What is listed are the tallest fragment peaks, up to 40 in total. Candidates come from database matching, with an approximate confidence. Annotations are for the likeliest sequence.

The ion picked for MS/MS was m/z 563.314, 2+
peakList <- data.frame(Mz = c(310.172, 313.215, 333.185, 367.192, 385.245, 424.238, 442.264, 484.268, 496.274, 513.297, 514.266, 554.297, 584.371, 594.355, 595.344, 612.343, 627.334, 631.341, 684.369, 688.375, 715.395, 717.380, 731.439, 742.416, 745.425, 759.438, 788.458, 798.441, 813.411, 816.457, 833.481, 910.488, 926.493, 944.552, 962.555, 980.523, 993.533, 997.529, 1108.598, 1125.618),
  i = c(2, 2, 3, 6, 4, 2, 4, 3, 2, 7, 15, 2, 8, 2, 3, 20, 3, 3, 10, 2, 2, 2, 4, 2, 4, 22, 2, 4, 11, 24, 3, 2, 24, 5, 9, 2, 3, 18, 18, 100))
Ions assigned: 310.172 is y2, 367.192 is y3, 514.266 is y4, 684.369 is y6, 813.411 is y7, 926.493 is y8, 997.529 is y9, 442.264 is b4, 513.297 is b5, 759.438 is b7, 816.457 is b8, 944.552 is b9, 496.274 is b5-17, 594.355 is b6-18, 595.344 is b6-17, 742.416 is b7-17, 798.441 is b8-18, 731.439 is a7, 788.458 is a8, 1125.618 is precursor, 333.185 is int. FGK
What it could be: {"KALEAVFGKY": "99%"}
Molecular formula: C54H84N12O14; Calculated mass: 1124.6230 Da; Intensity explained: 74%; Bonds covered: 9 of 9; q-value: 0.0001; Precursor neutral mass: 1124.613 Da

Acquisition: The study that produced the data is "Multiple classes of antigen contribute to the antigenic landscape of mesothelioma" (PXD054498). The sample under study is from Homo sapiens. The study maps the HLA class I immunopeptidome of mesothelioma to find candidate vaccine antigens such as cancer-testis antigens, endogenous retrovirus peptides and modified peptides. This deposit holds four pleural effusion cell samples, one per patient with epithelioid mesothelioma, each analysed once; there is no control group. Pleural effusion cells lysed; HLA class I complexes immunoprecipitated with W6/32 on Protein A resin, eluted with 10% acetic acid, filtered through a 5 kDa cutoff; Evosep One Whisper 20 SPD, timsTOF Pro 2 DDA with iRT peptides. The sample: material: pleural effusion cells; clinical group: epithelioid malignant pleural mesothelioma; extract: HLA class I peptides (W6/32 immunoprecipitation). Enzyme field: none; sample not digested. Spectra were acquired on Bruker Daltonics timsTOF series.